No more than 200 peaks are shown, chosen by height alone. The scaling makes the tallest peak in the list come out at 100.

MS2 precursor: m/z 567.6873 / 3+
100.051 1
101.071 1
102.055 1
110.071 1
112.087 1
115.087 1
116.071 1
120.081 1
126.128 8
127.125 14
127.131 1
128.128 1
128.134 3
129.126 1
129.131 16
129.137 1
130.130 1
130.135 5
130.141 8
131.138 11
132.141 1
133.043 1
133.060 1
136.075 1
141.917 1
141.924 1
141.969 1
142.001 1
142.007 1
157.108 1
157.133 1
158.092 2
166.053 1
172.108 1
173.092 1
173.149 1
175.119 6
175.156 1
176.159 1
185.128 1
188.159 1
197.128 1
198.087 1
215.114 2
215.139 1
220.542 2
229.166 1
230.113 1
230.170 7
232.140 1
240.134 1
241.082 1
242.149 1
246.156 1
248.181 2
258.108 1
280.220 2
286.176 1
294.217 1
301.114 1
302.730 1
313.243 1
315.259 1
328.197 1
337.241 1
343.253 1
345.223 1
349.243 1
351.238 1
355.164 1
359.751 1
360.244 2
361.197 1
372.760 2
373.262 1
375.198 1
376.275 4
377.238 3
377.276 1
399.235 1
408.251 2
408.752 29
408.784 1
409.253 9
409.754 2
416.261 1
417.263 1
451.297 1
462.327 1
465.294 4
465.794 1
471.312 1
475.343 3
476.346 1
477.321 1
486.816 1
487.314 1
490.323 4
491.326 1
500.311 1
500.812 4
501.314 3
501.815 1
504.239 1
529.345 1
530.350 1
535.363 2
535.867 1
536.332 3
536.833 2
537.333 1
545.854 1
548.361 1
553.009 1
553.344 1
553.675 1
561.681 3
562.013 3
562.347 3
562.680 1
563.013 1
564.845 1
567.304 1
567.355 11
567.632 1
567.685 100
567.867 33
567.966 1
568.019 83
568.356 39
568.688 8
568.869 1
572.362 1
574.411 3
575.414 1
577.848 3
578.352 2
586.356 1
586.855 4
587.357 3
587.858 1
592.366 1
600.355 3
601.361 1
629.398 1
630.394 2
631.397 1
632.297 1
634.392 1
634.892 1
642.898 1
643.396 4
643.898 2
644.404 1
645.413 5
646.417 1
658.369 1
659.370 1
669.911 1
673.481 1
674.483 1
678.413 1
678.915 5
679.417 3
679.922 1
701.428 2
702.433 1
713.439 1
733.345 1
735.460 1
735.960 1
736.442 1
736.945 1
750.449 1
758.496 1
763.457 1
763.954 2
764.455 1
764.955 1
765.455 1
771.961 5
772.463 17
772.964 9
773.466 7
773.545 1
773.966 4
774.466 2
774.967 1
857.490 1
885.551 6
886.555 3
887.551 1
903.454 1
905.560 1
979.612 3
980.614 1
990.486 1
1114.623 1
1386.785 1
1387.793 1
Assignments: 175.119 y1 +R | 232.140 y2 +G | 345.223 y3 +L | 416.261 y4 +A | 529.345 y5 +L | 630.394 y6 +T | 701.428 y7 +A | 772.463 y8 +A | 885.551 y9 +L | 1114.623 y11 +ND | 294.217 b1(2+) +[TMT6plex]-K[TMT6plex] | 351.238 b2(2+) +N | 408.752 b3(2+) +D | 465.294 b4(2+) +L | 500.812 b5(2+) +A | 536.332 b6(2+) +A | 586.855 b7(2+) +T | 643.396 b8(2+) +L | 678.915 b9(2+) +A | 735.460 b10(2+) +L | 157.108 y1-H2O | 158.092 y1-NH3 | 215.114 y2-NH3 | 328.197 y3-NH3 | 399.235 y4-NH3 | 577.848 b7-H2O(2+) | 634.392 b8-H2O(2+) | 669.911 b9-H2O(2+) | 673.481 a2 | 561.681 parent-H2O(3+) | 567.685 parent(3+) | 157.133 LA-CO internal | 173.092 AT internal | 185.128 LA internal | 197.128 TL-H2O internal | 215.139 TL internal | 242.149 ALG internal | 286.176 ATL internal | 112.087 R-NH3 immonium | 230.170 whole tag | 126.128 reporter | 127.125 reporter | 127.131 reporter | 128.128 reporter | 128.134 reporter | 129.126 reporter | 129.131 reporter | 129.137 reporter | 130.130 reporter | 130.135 reporter | 130.141 reporter | 131.138 reporter | 132.141 reporter isotope | 409.253 b3(2+) isotope | 409.754 b3(2+) 2nd isotope | 417.263 y4 isotope | 465.794 b4(2+) isotope | 501.314 b5(2+) isotope | 501.815 b5(2+) 2nd isotope | 530.350 y5 isotope | 536.833 b6(2+) isotope | 537.333 b6(2+) 2nd isotope | 562.013 parent-H2O(3+) isotope | 562.347 parent-H2O(3+) 2nd isotope | 562.680 parent-H2O(3+) 3rd isotope | 568.019 parent(3+) isotope | 568.356 parent(3+) 2nd isotope | 568.688 parent(3+) 3rd isotope | 578.352 b7-H2O(2+) isotope | 587.357 b7(2+) isotope | 587.858 b7(2+) 2nd isotope | 631.397 y6 isotope | 634.892 b8-H2O(2+) isotope | 643.898 b8(2+) isotope | 644.404 b8(2+) 2nd isotope | 674.483 a2 isotope | 679.417 b9(2+) isotope | 679.922 b9(2+) 2nd isotope | 702.433 y7 isotope | 735.960 b10(2+) isotope | 773.466 y8 isotope | 774.466 y8 2nd isotope | 886.555 y9 isotope | 887.551 y9 2nd isotope
Rank 1: [TMT6plex]-K[TMT6plex]NDLAATLALGR, confident, 99%
Mods: a TMT 6/10/11-plex tag on the N-terminus and a TMT 6/10/11-plex tag on K1
Chemical formula: C69[13C]8H135N19[15N]2O21
Calculated mass: 1700.0350 Da
Share of listed intensity explained: 74%
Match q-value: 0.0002
Observed mass: 1700.040 Da
Order not shown by the fragments: none

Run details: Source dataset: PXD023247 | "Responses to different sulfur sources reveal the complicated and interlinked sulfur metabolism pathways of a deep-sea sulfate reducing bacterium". The sample originates from Oceanidesulfovibrio marinus. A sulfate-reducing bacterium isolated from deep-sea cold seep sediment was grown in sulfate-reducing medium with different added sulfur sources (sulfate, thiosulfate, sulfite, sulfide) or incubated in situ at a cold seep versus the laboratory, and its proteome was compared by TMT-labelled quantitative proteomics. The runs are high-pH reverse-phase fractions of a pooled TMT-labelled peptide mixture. Sample conditions: run type: fraction series; strain: CS1; material: cells. Proteins were subjected to digestion with trypsin. Spectra were acquired by HCD fragmentation; the instrument was Q Exactive Plus.